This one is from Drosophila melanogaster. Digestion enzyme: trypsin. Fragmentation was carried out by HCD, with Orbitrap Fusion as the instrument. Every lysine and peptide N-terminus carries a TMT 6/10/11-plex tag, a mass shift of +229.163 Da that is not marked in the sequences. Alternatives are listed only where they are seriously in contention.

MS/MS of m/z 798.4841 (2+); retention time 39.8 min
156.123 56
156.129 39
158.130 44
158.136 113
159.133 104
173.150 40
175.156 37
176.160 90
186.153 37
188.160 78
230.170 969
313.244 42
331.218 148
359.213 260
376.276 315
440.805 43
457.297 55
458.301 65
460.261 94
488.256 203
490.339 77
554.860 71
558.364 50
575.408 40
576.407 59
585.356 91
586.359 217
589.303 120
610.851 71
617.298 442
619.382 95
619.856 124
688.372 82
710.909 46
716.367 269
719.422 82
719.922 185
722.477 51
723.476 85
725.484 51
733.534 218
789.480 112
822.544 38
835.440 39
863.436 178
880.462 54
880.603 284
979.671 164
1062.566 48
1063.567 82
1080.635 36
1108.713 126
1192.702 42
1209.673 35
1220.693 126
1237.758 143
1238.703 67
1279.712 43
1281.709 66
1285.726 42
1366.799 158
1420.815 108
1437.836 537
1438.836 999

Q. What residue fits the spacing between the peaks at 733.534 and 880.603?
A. Observed 147.069, residue mass 147.068, matched to phenylalanine (F).

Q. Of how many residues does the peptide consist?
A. It has 7 residues.

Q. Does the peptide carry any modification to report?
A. The answer is no.

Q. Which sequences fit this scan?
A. EEEVFKK, probability 99%

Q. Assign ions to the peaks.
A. 230.170 (intact tag), 331.218 (a1), 359.213 (b1), 376.276 (y1), 460.261 (a2), 488.256 (b2), 490.339 (y4^2), 554.860 (y5^2), 589.303 (a3), 610.851 (b6^2), 617.298 (b3), 619.382 (y6^2), 688.372 (a4), 716.367 (b4), 733.534 (y2), 789.480 (precursor-H2O^2), 835.440 (a5), 863.436 (b5), 880.603 (y3), 979.671 (y4), 1108.713 (y5), 1192.702 (a6), 1220.693 (b6), 1237.758 (y6)

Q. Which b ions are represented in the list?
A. b1, b2, b3, b4, b5 and b6.